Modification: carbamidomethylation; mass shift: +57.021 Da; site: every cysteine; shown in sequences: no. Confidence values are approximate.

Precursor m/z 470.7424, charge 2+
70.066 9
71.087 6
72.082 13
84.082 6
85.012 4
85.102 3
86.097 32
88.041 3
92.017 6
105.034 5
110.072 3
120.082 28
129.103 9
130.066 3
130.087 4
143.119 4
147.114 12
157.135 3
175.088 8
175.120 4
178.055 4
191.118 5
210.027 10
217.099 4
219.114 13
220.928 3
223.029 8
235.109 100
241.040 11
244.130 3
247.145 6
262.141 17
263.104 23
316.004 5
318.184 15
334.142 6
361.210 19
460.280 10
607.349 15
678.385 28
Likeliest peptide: DFAFVVDK
Estimated confidence: 0.99
PTMs: none; Elemental formula: C45H65N9O13; Backbone bonds with an ion: 6 of 7; Stretches of unproven order: D1-F2
Fragment matches: 72.082: immonium V, 84.082: immonium K-NH3, 88.041: a1, 120.082: immonium F, 129.103: y1-H2O, 130.087: y1-NH3, 147.114: y1, 191.118: FA-CO internal, 219.114: FA internal, 235.109: a2, 244.130: y2-H2O, 247.145: FV internal, 262.141: y2, 263.104: b2, 318.184: AFV internal, 334.142: b3, 361.210: y3, 460.280: y4, 607.349: y5, 678.385: y6

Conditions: Proteins were proteolysed with trypsin. Acquired on Q Exactive.